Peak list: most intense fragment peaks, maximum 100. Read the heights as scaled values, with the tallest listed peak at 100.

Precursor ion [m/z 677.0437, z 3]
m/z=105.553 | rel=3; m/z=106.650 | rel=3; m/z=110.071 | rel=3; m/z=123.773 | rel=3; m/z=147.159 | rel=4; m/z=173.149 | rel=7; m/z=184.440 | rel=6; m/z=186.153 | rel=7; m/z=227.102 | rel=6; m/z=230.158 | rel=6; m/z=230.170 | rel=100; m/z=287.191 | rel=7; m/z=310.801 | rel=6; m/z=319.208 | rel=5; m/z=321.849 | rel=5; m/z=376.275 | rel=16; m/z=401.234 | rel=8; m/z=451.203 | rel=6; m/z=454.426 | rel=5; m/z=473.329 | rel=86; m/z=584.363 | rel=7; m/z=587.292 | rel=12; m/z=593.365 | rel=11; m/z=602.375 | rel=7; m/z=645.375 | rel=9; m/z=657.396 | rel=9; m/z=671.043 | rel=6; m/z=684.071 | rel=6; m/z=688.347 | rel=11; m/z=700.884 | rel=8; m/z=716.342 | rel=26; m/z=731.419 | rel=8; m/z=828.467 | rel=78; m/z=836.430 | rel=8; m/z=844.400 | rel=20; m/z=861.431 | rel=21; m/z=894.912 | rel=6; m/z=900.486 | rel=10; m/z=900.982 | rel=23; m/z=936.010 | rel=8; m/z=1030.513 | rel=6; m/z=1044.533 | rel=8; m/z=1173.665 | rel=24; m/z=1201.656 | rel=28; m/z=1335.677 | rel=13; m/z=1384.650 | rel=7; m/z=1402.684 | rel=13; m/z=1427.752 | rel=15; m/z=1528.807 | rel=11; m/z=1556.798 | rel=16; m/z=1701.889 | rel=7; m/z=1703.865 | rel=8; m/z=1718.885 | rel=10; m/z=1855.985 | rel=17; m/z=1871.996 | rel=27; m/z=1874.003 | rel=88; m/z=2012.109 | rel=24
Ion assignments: {"y1": 376.275, "y2": 473.329, "y3": 602.375, "y4": 731.419, "y5": 828.467, "y6^2": 593.365, "y7^2": 657.396, "b1": 287.191, "b2": 401.234, "b4": 587.292, "b5": 716.342, "b6": 844.400, "b7": 1201.656, "b9": 1427.752, "b10": 1556.798, "y3-H2O": 584.363, "a5": 688.347, "a7": 1173.665, "a10": 1528.807, "precursor-H2O^3": 671.043, "intact tag": 230.170}
Leading candidate: [TMT6plex]-GNGEEQK[TMT6plex]PEEPK[TMT6plex]
P(correct): 99%
Chemical formula: C79[13C]12H148N19[15N]3O29
Bond coverage: 10 of 11
Precursor neutral mass: 2028.109 Da

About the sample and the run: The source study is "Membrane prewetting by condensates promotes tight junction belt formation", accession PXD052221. Taxonomy: Canis lupus familiaris. Recorded for this sample: strain: MDCK-II. Cleavage enzyme: trypsin. Data acquired on Orbitrap Fusion Lumos.